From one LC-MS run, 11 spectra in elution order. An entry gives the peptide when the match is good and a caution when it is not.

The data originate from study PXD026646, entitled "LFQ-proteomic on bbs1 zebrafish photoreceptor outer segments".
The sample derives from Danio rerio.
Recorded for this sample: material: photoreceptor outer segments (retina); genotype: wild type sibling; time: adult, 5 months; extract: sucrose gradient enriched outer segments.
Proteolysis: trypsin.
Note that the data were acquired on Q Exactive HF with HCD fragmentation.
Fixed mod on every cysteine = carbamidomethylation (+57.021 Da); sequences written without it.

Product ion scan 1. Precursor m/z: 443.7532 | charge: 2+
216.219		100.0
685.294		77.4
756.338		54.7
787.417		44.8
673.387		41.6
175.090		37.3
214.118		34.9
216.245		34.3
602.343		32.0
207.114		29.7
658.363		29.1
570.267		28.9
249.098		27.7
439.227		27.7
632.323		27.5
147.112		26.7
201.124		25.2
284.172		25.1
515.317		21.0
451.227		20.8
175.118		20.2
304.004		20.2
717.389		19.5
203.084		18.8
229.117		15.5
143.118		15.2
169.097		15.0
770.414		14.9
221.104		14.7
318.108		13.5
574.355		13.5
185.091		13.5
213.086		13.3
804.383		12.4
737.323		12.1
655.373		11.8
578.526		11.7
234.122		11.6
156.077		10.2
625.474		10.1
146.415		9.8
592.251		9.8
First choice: VNASAPSLK (0.90)
Error: -0.2 ppm; Bonds covered: 5 of 8; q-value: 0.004; Measured neutral mass: 885.492 Da; Residues whose order the peaks leave open: A5-L8
Marked peaks:
787.417: y8
673.387: y7
214.118: b2
602.343: y6
147.112: y1
515.317: y5
655.373: y7-H2O

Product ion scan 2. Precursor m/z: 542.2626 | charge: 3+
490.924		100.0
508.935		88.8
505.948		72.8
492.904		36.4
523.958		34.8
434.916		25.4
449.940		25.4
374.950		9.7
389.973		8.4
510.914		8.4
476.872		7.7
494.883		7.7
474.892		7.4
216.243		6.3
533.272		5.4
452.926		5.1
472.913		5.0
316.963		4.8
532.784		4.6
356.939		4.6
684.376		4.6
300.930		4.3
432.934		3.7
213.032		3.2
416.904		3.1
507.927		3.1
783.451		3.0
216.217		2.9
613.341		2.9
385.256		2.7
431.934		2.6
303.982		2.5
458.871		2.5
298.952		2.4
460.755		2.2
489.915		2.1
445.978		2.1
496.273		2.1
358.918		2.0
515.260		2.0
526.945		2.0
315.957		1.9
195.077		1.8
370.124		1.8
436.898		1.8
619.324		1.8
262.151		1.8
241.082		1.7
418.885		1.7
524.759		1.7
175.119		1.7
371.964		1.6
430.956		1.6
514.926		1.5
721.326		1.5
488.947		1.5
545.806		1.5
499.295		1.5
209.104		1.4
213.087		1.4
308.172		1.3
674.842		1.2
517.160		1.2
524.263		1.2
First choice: EEEM(+15.99)VAHVANNPIR (0.90)
Error: -0.9 ppm; Bonds covered: 10 of 13; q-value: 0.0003; Measured neutral mass: 1623.766 Da; Residues whose order the peaks leave open: P12-I13
Marked peaks:
684.376: y6
783.451: y7
613.341: y5
385.256: y3
460.755: y8++
496.273: y9++
370.124: b3-H2O
619.324: y11++
241.082: b2-H2O
175.119: y1
545.806: y10++
499.295: y4
674.842: y12-H2O++
517.160: b4-H2O

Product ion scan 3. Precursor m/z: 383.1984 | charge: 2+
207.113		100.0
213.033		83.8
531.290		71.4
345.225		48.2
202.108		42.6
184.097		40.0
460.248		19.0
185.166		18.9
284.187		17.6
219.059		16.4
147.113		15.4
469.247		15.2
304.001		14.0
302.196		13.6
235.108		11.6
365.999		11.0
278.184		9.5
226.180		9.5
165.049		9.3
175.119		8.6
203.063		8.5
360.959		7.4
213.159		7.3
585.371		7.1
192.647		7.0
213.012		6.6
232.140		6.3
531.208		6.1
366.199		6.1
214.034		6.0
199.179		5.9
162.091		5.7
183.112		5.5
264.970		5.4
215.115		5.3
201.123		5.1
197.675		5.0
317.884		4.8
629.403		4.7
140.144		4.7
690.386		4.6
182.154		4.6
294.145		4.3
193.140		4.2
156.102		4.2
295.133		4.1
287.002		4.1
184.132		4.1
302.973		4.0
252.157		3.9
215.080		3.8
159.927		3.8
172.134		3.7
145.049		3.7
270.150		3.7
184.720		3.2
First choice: SFADIGR (0.80)
Measured neutral mass: 764.382 Da
Marked peaks:
207.113: a2
531.290: y5
345.225: y3
460.248: y4
235.108: b2
175.119: y1
232.140: y2
215.115: y2-NH3

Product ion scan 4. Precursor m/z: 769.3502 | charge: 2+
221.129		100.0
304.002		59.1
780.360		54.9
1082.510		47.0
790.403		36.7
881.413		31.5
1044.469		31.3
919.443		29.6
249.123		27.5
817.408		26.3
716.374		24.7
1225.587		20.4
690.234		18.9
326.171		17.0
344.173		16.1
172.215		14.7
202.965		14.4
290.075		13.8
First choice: TFSGTYTPM(+15.99)ELM(+15.99)K (0.90)
Error: +1.2 ppm; Bonds covered: 4 of 12; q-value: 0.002; Measured neutral mass: 1536.686 Da; Residues whose order the peaks leave open: T1-F2, S3-T5, P8-K13
Marked peaks:
221.129: a2
780.360: y6
881.413: y7
1044.469: y8
249.123: b2
817.408: y7-CH4SO

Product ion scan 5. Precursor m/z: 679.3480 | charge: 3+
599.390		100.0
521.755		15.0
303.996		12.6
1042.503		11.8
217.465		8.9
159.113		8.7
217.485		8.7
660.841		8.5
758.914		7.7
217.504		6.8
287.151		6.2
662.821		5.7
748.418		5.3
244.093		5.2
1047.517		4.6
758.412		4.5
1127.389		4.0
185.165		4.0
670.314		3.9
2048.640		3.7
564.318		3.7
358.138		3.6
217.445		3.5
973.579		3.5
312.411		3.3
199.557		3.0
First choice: unknown
Measured neutral mass: 2035.022 Da

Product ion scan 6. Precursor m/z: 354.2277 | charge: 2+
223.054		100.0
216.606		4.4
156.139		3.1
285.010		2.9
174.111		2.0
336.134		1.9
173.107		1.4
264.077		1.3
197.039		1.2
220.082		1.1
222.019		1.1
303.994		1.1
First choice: not identified
Measured neutral mass: 706.441 Da

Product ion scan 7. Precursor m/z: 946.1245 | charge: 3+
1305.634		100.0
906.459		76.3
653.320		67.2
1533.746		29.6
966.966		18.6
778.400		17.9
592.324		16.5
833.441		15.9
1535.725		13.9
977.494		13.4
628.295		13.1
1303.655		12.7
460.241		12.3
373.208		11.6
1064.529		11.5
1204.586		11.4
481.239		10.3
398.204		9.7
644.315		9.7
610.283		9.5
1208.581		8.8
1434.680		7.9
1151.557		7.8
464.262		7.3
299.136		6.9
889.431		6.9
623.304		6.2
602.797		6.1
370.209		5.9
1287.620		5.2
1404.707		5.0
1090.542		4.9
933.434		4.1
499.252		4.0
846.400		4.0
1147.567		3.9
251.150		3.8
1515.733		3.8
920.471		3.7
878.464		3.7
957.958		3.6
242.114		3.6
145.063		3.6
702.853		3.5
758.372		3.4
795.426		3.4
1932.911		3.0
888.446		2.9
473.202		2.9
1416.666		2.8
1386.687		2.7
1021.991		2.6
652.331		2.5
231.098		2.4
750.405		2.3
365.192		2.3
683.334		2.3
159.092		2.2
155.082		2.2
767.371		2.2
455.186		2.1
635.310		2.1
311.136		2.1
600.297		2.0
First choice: no peptide assigned
Measured neutral mass: 2835.352 Da

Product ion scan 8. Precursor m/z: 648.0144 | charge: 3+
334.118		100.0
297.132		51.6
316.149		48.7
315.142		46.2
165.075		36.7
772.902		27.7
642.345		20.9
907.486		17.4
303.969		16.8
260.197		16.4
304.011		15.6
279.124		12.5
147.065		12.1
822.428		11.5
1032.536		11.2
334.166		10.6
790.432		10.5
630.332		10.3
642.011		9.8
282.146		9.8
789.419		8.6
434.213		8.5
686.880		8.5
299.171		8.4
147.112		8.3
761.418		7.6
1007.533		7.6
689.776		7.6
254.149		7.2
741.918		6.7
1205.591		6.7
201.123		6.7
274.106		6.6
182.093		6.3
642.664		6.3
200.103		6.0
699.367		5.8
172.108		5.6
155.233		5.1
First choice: QAVVGDINIDKPGM(+15.99)IDLK (0.99)
Error: -1.4 ppm; Bonds covered: 10 of 17; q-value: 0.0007; Measured neutral mass: 1941.021 Da; Residues whose order the peaks leave open: G5-D6, N8-I9, D10-K11, P12-D16
Marked peaks:
772.902: y14++
642.345: parent-NH3+++
907.486: y17++
260.197: y2
822.428: y15++
1032.536: y9
790.432: y15-CH4SO++
630.332: y11++
642.011: parent-H2O+++
282.146: b3-NH3
789.419: y7
686.880: y12++
299.171: b3
147.112: y1
1007.533: b10-H2O
182.093: b2-H2O
200.103: b2
172.108: a2

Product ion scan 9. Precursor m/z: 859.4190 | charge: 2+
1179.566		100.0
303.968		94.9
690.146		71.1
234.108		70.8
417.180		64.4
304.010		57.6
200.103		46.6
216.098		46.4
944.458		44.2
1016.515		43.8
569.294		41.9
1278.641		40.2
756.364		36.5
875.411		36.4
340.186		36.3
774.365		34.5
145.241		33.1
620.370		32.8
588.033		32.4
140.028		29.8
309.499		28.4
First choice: SLSM(+15.99)PEITPLEQAAQS (0.60)
Measured neutral mass: 1716.823 Da
Marked peaks:
234.108: y2
417.180: b4-H2O
216.098: y2-H2O
944.458: y9
756.364: b7-H2O
875.411: b8
340.186: internal-PEI
774.365: b7

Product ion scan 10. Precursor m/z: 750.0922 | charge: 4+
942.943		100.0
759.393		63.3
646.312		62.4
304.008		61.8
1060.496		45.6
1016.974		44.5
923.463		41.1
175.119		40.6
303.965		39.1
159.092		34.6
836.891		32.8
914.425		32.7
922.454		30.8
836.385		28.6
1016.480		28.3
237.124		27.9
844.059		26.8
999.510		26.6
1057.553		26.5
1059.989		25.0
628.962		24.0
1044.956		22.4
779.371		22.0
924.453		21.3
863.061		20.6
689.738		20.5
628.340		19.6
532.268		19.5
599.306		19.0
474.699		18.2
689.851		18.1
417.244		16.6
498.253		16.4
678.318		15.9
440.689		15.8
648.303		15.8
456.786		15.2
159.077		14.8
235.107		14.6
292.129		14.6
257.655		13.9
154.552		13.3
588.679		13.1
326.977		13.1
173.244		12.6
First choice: TYM(+15.99)GPGQQSFGGVDFSHEGPGFVTWHR (0.90)
Error: +3.2 ppm; Bonds covered: 9 of 26; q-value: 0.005; Measured neutral mass: 2996.340 Da; Residues whose order the peaks leave open: T1-Q8, G12-V13, D14-G19, P20-V23, W25-H26
Marked peaks:
942.943: y17++
1060.496: y19++ 13C
1016.974: y18++ 13C
175.119: y1
159.092: immonium W
836.891: y14++ 13C
914.425: y16++
836.385: y14++
1016.480: y18++
237.124: a2
999.510: y8
1059.989: y19++
628.962: y17+++
599.306: y4
498.253: y3
292.129: internal-SFG

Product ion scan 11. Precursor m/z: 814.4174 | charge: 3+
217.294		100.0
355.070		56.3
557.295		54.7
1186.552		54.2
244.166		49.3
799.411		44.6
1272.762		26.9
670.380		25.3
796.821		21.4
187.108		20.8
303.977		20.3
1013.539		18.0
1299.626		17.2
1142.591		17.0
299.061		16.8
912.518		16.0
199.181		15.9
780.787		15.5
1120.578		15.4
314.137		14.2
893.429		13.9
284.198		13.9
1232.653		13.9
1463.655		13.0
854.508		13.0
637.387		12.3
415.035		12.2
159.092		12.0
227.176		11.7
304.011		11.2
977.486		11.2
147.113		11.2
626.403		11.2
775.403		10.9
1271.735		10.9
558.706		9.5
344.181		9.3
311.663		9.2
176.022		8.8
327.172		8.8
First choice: IREYFGSFGEIETIELPTDPK (0.90)
Error: +5.8 ppm; Bonds covered: 9 of 20; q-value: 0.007; Measured neutral mass: 2440.230 Da; Residues whose order the peaks leave open: I1-E10, P17-D19
Marked peaks:
557.295: y5
1186.552: b10
244.166: y2
799.411: y7
670.380: y6
1013.539: y9
1299.626: b11
1142.591: y10
912.518: y8
314.137: internal-PTD
147.113: y1
344.181: internal-IET
327.172: y6-NH3++